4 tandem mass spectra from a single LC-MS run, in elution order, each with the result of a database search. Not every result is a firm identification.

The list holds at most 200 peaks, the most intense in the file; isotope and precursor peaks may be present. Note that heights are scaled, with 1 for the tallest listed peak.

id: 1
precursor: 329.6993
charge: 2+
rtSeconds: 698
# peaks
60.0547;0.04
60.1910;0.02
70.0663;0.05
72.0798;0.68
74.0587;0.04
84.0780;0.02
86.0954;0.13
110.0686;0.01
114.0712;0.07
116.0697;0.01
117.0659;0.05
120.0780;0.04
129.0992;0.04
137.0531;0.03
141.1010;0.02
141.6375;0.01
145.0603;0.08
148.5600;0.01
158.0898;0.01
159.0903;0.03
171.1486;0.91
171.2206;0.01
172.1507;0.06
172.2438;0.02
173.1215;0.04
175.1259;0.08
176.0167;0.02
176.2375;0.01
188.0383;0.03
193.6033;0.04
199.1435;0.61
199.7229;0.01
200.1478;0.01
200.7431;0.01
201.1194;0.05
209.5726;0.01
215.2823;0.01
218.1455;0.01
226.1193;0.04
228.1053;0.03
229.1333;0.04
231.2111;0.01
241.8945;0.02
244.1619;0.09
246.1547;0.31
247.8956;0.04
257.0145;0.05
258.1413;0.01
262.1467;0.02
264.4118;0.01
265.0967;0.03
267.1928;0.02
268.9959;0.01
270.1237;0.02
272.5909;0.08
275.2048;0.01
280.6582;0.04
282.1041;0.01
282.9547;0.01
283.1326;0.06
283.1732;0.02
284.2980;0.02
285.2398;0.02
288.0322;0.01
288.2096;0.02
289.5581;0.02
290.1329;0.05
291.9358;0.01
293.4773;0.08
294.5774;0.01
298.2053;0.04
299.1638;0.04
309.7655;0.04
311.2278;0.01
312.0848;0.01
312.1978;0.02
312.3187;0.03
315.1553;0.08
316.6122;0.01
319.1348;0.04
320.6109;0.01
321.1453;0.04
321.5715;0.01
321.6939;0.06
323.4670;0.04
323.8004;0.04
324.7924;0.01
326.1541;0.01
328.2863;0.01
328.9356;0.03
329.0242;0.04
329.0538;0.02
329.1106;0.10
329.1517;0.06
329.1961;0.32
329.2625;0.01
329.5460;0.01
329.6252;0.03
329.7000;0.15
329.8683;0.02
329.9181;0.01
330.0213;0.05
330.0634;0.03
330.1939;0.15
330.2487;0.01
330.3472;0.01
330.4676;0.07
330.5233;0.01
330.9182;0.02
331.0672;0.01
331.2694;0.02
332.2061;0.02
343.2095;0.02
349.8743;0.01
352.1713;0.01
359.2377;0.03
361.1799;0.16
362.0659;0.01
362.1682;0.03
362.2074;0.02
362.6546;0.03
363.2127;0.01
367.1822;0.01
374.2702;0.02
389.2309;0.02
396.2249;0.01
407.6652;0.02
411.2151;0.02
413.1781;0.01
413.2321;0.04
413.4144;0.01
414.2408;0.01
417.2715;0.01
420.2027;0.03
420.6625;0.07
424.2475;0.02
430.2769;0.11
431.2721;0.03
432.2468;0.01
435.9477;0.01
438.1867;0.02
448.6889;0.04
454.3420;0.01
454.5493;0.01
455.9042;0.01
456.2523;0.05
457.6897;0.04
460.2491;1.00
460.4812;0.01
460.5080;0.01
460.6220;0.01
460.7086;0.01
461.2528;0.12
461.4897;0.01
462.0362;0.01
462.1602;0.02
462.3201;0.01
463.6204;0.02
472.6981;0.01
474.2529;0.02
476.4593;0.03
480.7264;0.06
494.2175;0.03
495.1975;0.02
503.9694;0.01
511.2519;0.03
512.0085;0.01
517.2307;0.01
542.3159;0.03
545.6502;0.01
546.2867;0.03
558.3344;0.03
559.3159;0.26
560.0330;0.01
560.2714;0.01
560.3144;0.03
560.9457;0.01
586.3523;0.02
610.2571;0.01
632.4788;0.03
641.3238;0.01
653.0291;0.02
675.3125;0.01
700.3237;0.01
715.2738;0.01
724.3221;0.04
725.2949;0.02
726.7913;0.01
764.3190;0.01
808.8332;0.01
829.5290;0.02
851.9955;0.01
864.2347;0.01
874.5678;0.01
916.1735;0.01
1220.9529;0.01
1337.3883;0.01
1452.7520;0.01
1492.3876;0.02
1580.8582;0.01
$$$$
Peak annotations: no ion series assigned
Sequences that fit: unassigned

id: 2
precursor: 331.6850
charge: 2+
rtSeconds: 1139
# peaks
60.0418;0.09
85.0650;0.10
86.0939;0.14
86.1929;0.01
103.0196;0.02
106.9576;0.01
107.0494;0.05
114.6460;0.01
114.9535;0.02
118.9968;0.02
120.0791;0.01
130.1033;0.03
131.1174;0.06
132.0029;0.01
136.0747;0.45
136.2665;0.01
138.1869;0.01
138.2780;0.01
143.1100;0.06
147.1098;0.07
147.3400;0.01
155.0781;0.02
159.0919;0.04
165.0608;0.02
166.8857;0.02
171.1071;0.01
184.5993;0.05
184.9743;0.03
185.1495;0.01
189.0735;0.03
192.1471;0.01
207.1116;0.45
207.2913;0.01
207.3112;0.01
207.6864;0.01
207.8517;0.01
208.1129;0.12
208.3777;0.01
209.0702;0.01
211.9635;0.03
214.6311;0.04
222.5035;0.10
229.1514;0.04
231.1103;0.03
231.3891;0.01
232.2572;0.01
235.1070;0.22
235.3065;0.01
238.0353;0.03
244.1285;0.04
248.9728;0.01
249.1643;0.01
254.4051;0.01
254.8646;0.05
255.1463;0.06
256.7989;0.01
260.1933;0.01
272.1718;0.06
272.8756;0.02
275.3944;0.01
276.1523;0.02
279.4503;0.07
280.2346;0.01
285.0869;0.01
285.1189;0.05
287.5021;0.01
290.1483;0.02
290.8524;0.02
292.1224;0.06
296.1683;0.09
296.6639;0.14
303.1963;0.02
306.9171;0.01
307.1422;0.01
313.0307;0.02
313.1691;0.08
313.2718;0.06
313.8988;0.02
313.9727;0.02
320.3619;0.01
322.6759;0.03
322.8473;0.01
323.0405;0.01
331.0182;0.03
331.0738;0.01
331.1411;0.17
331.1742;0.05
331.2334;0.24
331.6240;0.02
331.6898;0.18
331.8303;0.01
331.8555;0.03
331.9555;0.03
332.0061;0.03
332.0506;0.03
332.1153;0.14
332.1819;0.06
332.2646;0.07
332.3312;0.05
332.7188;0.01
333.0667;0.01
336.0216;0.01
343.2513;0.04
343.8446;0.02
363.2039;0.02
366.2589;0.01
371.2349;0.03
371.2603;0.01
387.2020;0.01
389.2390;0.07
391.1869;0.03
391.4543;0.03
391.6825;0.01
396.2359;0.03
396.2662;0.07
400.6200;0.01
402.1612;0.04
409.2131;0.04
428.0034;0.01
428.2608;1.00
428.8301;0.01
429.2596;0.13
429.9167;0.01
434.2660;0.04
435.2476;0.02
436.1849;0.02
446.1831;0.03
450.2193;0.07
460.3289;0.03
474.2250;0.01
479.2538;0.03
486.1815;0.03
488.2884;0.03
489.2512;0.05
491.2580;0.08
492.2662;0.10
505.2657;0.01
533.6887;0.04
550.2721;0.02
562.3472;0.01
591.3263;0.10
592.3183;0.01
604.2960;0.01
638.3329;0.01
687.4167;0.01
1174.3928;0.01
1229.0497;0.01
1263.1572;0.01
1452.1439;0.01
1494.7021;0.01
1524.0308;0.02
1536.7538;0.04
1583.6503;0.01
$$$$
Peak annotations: no ion series assigned
Sequences that fit: no confident match

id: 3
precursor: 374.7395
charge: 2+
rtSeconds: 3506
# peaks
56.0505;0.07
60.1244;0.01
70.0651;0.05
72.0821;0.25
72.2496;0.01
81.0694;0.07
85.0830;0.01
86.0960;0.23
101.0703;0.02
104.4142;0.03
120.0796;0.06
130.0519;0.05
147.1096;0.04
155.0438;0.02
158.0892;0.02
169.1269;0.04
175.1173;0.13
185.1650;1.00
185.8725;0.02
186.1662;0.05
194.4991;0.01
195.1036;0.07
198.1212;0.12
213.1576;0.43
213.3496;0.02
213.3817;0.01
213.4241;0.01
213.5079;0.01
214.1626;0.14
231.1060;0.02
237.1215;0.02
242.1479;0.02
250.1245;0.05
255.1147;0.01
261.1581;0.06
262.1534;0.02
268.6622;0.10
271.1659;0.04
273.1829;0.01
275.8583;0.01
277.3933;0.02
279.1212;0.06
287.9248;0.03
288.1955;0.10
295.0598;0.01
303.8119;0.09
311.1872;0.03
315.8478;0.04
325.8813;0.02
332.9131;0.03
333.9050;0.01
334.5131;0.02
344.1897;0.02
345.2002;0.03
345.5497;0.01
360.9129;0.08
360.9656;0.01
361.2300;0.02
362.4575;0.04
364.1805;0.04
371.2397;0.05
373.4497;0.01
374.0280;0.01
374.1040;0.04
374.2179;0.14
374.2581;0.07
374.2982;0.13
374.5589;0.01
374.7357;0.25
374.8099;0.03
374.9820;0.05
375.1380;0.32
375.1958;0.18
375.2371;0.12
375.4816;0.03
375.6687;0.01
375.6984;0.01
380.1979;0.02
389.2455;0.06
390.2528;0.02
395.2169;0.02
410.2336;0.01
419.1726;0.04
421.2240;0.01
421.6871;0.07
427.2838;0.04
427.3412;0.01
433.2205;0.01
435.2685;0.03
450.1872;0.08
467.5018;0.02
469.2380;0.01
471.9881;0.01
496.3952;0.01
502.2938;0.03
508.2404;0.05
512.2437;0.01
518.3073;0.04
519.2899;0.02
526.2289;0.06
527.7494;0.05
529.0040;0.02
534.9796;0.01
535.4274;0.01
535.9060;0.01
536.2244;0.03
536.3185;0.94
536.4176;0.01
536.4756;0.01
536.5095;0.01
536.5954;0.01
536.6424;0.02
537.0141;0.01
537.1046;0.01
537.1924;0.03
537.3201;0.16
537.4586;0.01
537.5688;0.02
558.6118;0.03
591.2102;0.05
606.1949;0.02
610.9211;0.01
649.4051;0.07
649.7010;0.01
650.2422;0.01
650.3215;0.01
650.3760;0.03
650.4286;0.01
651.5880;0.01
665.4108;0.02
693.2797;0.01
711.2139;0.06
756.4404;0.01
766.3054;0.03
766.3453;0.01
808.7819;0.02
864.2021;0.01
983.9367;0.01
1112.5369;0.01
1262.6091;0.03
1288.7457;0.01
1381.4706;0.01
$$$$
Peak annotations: no ion series assigned
Sequences that fit: no reliable match

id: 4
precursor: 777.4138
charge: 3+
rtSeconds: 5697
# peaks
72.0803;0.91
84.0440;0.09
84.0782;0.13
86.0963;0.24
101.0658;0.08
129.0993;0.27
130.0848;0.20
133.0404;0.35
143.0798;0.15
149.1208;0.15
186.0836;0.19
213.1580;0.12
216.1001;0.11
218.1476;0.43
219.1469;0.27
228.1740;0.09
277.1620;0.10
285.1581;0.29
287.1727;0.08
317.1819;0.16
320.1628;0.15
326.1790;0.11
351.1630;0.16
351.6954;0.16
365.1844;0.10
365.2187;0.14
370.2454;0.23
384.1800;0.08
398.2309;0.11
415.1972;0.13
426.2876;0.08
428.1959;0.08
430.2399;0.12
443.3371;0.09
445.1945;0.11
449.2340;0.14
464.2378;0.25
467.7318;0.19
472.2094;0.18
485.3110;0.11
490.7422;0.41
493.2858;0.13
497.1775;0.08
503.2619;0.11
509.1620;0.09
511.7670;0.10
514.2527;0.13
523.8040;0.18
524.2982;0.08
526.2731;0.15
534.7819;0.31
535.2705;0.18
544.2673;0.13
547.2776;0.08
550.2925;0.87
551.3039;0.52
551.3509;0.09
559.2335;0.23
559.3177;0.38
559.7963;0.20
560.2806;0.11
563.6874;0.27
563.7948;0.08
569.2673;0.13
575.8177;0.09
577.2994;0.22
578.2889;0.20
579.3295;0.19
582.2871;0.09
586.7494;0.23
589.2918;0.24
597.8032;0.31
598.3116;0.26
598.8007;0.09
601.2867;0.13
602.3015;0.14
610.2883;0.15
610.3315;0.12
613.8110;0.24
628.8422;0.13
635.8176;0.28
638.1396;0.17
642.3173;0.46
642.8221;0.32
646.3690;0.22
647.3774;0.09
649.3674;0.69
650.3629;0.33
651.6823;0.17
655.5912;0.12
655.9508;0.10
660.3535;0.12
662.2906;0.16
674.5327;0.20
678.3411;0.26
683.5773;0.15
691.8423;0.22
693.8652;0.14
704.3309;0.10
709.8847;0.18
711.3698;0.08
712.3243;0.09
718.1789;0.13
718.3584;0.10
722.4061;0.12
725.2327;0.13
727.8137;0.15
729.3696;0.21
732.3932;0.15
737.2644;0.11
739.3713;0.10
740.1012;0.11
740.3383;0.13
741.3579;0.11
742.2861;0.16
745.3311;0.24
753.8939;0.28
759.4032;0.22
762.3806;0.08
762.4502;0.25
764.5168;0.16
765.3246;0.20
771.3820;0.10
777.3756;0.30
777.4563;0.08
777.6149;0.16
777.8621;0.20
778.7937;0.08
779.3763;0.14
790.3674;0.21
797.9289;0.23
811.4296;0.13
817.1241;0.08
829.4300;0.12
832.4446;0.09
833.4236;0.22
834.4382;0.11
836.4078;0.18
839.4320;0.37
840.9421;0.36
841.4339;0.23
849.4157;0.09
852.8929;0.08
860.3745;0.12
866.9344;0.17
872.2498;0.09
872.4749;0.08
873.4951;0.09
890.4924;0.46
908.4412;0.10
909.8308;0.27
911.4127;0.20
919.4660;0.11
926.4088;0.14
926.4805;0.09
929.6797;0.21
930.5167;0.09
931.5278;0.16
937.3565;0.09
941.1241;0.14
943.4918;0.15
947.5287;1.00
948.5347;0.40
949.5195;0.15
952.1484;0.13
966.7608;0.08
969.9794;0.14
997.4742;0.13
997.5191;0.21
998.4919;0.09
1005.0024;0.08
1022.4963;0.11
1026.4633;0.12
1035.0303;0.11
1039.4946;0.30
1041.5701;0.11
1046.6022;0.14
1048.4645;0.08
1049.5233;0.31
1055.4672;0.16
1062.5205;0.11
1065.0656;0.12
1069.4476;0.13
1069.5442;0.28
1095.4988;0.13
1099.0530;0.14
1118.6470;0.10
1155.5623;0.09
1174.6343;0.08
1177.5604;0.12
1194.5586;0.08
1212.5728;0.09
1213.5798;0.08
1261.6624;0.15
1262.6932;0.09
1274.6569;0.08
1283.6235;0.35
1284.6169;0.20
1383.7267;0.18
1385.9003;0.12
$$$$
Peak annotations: no ion series assigned
Sequences that fit: none found
Seems to contain ions of: KGEYVYVSAASGAVGQLVGQFAK (3+, m/z 777.08): 218.1476 [y2]; 365.2187 [y3]; 577.2994 [b5]; 649.3674 [y6]; 762.4502 [y7]; 839.4320 [b7]; 947.5287 [y9]; 1046.6022 [y10]; 1155.5623 [b11]; 1283.6235 [b13]

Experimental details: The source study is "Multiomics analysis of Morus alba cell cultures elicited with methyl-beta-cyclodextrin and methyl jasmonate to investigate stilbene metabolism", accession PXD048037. organism=Morus alba. Sample details: material: suspension culture cells; extract: total protein, phenol extraction, tryptic digest. Protease: trypsin. Fragment spectra were generated by CID and measured on 6550 iFunnel Q-TOF LC/MS.